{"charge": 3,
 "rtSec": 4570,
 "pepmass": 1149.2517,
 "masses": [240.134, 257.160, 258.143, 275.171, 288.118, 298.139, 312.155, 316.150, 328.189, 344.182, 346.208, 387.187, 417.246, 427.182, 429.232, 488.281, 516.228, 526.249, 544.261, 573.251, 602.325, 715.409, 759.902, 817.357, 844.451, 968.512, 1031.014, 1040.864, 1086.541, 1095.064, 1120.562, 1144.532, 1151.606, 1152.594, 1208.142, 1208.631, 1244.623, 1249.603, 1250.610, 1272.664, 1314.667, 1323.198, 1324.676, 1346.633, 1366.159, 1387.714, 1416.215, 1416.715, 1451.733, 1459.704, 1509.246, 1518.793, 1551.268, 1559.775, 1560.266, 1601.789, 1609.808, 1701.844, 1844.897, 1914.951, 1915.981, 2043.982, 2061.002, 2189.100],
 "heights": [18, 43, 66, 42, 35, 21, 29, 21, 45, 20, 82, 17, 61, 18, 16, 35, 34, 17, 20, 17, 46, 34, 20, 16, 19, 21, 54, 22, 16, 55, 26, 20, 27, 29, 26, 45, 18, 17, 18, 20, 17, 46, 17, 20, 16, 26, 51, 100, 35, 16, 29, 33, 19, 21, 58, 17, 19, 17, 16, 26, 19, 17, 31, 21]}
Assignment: VEVTDAGETELIKGEQLDRIEFDEVNAVAQK (0.98)
Elemental formula: C148H241N39O55
Precursor mass error: +2.1 ppm
Explained intensity: 66%
Bonds covered: 16 of 30
Measured neutral mass: 3444.733 Da
Residues whose order the peaks leave open: V1-V3, G14-D18, R19-I20, F22-V28, Q30-K31
Matched peaks: y_2-H2O = 257.16 | y_2-NH3 = 258.14 | y_2 = 275.17 | int. TDA = 288.12 | int. VTD-H2O = 298.14 | int. VTD = 316.15 | b_3 = 328.19 | int. TEL = 344.18 | y_3 = 346.21 | int. VTDA = 387.19 | b_4 = 429.23 | b_5-H2O = 526.25 | b_5 = 544.26 | y_13^2+ = 759.90 | y_18^2+ = 1031.01 | y_19-NH3^2+ = 1086.54 | y_19^2+ = 1095.06 | y_10 = 1120.56 | b_11 = 1144.53 | y_20^2+ = 1151.61 | y_21^2+ = 1208.14 | y_11 = 1249.60 | y_11 isotope = 1250.61 | y_22^2+ = 1272.66 | y_23-NH3^2+ = 1314.67 | y_23^2+ = 1323.20 | y_24^2+ = 1387.71 | y_25^2+ = 1416.22 | y_25^2+ isotope = 1416.72 | y_26^2+ = 1451.73 | y_27^2+ = 1509.25 | y_13 = 1518.79 | y_28-NH3^2+ = 1551.27 | y_28^2+ = 1559.78 | y_28^2+ isotope = 1560.27 | y_18-NH3 = 2043.98 | y_18 = 2061.00 | y_19 = 2189.10

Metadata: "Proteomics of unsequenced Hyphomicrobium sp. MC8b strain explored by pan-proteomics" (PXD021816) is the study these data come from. Species sampled: Hyphomicrobium sp. MC8b. Differential label-free shotgun proteomics of the unsequenced dichloromethane-degrading bacterium Hyphomicrobium sp. MC8b grown with dichloromethane or methanol as sole carbon source (five biological replicates each in the study), searched against a pan-proteome database of 13 Hyphomicrobium genomes. The aim was to identify proteins needed for dichloromethane degradation, notably the DcmA dehalogenase. Sample conditions: strain: MC8b; material: cells; medium: mineral minimal medium; time: exponential phase; genome: PRJEB40967. Digestion was done with trypsin. Recorded on Q Exactive HF.